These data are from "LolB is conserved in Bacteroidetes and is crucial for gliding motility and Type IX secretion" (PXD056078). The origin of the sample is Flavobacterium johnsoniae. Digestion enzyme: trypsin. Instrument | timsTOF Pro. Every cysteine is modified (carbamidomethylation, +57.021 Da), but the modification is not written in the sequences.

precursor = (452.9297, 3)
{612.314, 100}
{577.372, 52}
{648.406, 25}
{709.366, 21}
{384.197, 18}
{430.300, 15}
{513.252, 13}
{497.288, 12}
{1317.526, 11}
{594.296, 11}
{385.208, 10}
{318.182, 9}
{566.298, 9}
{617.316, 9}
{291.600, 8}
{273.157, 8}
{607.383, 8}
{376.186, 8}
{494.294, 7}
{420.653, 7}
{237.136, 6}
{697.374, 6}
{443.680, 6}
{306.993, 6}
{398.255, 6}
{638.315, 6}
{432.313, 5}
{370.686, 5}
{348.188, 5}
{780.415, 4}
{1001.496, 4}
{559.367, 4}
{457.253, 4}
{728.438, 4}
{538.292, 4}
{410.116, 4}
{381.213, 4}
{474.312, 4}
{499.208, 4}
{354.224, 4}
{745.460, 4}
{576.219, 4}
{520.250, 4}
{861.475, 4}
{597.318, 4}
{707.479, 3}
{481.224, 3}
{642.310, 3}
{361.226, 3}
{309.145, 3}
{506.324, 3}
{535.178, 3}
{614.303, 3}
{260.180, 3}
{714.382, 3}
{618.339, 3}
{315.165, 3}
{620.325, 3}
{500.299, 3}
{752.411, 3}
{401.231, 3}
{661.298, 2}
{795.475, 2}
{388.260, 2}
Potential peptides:
#1 VHFIDPAFGLLK - firm
Modified residues: none | Elemental formula: C67H101N15O15 | Calculated monoisotopic mass: 1355.7602 Da | Error: +5.2 ppm | Intensity explained: 55% | Bond coverage: 7 of 11 | Taxon: Flavobacterium johnsoniae | Stretches of unproven order: V1-H2, G9-K12
Labelled peaks: 430.300: y4 | 577.372: y5 | 648.406: y6 | 745.460: y7 | 237.136: b2 | 384.197: b3 | 497.288: b4 | 612.314: b5 | 709.366: b6 | 780.415: b7 | 728.438: y7-NH3 | 594.296: b5-H2O | 752.411: a7 | 318.182: int FGL | 376.186: int FID